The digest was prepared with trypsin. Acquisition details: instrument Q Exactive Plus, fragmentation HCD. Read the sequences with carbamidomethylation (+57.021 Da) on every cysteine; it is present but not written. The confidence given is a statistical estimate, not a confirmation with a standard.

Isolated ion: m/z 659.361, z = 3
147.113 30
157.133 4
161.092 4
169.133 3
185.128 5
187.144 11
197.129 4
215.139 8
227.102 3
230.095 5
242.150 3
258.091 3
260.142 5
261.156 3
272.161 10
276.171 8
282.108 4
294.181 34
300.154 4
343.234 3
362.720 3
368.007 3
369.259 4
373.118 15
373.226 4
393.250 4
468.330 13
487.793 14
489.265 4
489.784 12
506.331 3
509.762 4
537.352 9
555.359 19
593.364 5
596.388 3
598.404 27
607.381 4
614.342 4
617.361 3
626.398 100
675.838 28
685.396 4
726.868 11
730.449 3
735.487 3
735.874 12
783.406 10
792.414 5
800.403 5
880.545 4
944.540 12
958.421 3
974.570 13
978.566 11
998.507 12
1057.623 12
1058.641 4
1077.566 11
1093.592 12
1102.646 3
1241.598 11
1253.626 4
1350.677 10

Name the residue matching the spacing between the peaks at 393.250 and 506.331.
The gap equals 113.081 and corresponds to leucine or isoleucine (L/I), which has a residue mass of 113.084.

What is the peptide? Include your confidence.
1) RVLVSAPCDGADKTIVFK (very strong)

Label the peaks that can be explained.
147.113: y1
187.144: int(TI-CO)
197.129: y3++
215.139: int(TI)
230.095: int(PC-CO)
258.091: int(PC)
276.171: y2-H2O
294.181: y2
343.234: int(KTI)
369.259: b3
373.118: int(PCD)
393.250: y3
468.330: b4
489.784: y9++
506.331: y4
537.352: b5-H2O
555.359: b5
598.404: a6
607.381: y5
626.398: b6
675.838: y12++
726.868: b14-H2O++
735.874: b14++
783.406: b15-H2O++
792.414: b15++
978.566: y9
998.507: b9
1093.592: y10
1241.598: b12
1253.626: y11
1350.677: y12

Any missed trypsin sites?
2 left uncut: after R1 and K13.